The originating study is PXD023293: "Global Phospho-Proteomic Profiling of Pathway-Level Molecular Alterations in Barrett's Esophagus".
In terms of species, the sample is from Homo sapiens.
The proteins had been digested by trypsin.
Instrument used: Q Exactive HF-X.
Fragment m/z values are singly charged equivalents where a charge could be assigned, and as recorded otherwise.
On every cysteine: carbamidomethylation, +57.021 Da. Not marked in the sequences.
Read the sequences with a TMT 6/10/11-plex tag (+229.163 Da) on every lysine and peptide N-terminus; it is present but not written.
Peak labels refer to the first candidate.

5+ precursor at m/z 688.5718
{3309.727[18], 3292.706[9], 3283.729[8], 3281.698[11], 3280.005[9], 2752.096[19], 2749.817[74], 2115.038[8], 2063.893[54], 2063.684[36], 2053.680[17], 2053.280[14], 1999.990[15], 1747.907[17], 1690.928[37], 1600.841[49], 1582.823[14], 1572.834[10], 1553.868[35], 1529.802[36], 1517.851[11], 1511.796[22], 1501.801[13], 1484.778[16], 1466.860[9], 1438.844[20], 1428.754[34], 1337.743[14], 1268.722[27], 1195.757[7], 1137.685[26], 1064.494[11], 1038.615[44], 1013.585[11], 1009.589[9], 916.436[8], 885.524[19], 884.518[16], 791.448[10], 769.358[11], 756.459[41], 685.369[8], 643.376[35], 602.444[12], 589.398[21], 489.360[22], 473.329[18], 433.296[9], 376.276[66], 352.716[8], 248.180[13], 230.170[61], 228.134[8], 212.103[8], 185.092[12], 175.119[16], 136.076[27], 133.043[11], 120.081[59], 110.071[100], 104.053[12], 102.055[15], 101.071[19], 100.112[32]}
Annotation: -
Plausible peptides: no confident match
Neutral mass: 3437.823 Da